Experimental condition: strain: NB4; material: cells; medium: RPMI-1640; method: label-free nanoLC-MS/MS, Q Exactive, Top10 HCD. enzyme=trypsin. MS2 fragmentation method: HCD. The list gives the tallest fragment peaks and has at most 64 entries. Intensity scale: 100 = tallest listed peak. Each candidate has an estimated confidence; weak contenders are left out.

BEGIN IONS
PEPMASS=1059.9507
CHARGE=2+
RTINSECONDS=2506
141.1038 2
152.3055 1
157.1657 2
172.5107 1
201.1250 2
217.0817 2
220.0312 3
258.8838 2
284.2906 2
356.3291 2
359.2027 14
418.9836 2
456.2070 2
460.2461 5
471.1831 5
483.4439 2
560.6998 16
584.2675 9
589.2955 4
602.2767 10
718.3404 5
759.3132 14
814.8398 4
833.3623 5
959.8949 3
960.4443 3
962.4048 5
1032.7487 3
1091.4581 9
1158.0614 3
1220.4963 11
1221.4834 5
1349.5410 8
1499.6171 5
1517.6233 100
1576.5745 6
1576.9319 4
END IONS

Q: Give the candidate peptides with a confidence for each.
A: LSEGSQPAEEEEDQ(deam)ETPSR [99%]

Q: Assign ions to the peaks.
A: 201.13 b2; 217.08 internal SE; 359.20 y3; 456.21 b5-18; 460.25 y4; 584.27 b6-18; 589.30 y5; 602.28 b6; 718.34 y6; 759.31 y13(2+); 814.84 y14-17(2+); 833.36 y7; 959.89 y17(2+); 962.40 y8; 1091.46 y9; 1220.50 y10; 1349.54 y11; 1499.62 y13-18; 1517.62 y13